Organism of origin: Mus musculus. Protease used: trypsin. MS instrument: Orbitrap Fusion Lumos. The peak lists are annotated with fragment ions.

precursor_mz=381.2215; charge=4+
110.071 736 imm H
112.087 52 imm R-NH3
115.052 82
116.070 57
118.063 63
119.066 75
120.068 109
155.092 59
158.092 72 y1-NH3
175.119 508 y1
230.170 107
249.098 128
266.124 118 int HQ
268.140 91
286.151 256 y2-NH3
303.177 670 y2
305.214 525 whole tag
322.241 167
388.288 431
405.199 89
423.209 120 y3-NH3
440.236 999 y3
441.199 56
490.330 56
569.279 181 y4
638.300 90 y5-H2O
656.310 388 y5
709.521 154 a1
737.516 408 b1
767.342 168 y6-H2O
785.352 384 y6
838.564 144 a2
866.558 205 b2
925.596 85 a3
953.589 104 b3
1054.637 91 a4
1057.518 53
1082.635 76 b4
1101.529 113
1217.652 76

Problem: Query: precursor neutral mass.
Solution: By the relation M = (m/z − 1.00728) × 4, M is 1520.857 Da.

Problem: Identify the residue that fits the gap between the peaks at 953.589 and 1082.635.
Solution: Gap: 129.046 | Match: glutamate (E) | Residue mass: 129.043

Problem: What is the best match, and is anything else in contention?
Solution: (+304.21)-K(+304.21)ESEHQR, 0.99